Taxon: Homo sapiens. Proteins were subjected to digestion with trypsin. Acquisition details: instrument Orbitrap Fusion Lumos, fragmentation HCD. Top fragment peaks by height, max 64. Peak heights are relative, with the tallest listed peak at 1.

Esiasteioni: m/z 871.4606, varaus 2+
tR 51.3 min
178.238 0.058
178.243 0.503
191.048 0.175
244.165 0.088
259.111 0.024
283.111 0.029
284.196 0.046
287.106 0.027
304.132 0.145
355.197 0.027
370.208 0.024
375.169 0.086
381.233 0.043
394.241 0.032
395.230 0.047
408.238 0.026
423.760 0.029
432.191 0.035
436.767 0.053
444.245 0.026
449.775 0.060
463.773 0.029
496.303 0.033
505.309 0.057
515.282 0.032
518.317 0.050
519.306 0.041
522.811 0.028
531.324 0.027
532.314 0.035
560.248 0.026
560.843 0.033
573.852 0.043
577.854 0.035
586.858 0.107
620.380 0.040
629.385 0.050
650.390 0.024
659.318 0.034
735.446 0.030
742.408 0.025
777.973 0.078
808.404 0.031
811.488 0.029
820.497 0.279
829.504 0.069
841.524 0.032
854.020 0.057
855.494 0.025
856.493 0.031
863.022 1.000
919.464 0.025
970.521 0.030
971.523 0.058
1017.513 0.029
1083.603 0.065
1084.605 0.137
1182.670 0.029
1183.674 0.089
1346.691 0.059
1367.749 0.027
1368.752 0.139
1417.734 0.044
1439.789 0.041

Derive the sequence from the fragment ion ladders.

The precursor at m/z 871.4606, charge 2+, has a neutral mass of 1740.907 Da.

With water plus a proton (19.018) as the starting point, the y ladder from the C-terminus reads:
y2 244.165: +225.147 = tentatively K + P, order unknown
y4 444.245: +200.080 = tentatively A + E, or C + P, order unknown
y5 515.282: +71.037 = A
y7 742.408: +227.126 = tentatively A + R, or L/I + N, or Q + V, order unknown
y8 855.494: +113.086 = L/I
y9 970.521: +115.027 = D
y10 1083.603: +113.082 = L/I
y11 1182.670: +99.067 = V
y13 1367.749: +185.079 = tentatively A + N, or G + Q, order unknown
The whole peptide (MH+) lies 374.16 above the last y ion, matching residues not identified by this step

Start at 1.007 (a proton) and follow the b series from the N-terminus:
b 191.048: +190.041 = tentatively C + S, order unknown
b 304.132: +113.084 = L/I
b 375.169: +71.037 = A
b 432.191: +57.022 = G
b 560.248: +128.057 = Q
b 659.318: +99.070 = V

These singly charged ions give only part of the sequence: <gap 190.041>LAGQVLDL<gap 227.126>A<gap 200.080><gap 225.147>. L stands for leucine or isoleucine, which have the same mass.

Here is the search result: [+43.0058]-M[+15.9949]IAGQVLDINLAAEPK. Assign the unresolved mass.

190.041 Da is [+43.0058]-M[+15.9949], whose residues add up to 190.041.
227.126 Da is NL, whose residues add up to 227.127.
200.080 Da is AE, whose residues add up to 200.080.
225.147 Da is PK, whose residues add up to 225.148.
Peptide mass: 1740.908 Da (calculated).

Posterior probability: 0.90
Explained peaks: 244.165: y2 +PK, 444.245: y4 +AE, 515.282: y5 +A, 742.408: y7 +NL, 855.494: y8 +I, 970.521: y9 +D, 1083.603: y10 +L, 1182.670: y11 +V, 1367.749: y13 +GQ, 191.048: b1 +[+43.0058]-M[+15.9949], 304.132: b2 +I, 375.169: b3 +A, 432.191: b4 +G, 560.248: b5 +Q, 659.318: b6 +V, 355.197: y3-H2O